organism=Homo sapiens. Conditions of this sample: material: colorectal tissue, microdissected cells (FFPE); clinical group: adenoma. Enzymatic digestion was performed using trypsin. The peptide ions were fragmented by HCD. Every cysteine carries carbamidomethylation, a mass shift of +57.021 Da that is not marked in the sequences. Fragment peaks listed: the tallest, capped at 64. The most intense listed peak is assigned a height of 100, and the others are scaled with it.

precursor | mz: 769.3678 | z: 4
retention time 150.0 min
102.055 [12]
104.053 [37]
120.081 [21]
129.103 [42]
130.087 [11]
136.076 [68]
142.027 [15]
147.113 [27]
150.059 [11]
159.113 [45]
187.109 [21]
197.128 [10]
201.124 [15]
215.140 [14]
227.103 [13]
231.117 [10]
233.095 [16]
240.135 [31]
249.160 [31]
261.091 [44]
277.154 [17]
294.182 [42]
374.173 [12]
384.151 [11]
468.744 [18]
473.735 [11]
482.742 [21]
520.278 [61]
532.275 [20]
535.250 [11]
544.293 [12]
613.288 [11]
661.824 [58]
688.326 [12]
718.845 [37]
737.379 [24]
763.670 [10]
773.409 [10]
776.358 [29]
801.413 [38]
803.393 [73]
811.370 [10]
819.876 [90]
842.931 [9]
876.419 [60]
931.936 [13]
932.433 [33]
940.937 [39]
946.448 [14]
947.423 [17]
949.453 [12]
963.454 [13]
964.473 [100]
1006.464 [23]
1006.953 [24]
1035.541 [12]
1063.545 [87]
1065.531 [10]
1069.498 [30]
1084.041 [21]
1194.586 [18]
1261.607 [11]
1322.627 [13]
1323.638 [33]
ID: SVESRELYVMEISDNPGVHEPGEPEFK (firm, 99%)
PTMs: none
Chemical formula: C134H204N34O47S
Calculated mass: 3073.4339 Da
Share of listed intensity explained: 74%
Peak labels: 102.06 (immonium E), 104.05 (immonium M), 120.08 (immonium F), 129.10 (y1-H2O), 130.09 (y1-NH3), 136.08 (immonium Y), 147.11 (y1), 159.11 (a2), 187.11 (b2), 201.12 (internal-IS), 227.10 (internal-EP), 231.12 (internal-VM), 233.10 (internal-ME-CO), 261.09 (internal-ME), 277.15 (y2-NH3), 294.18 (y2), 374.17 (internal-MEI), 384.15 (internal-DNPG), 473.74 (b8-H2O 2+), 482.74 (b8 2+), 520.28 (y4), 532.28 (b9 2+), 535.25 (y9 2+), 661.82 (y12 2+), 688.33 (b6), 776.36 (y14 2+), 801.41 (b7), 803.39 (y7), 811.37 (b14-NH3 2+), 876.42 (y16 2+), 931.94 (y17-H2O 2+), 932.43 (y8), 940.94 (y17 2+), 963.45 (y25 3+), 964.47 (b8), 1006.46 (y18 2+), 1063.55 (b9), 1069.50 (y9), 1194.59 (b10), 1322.63 (y12), 1323.64 (b11)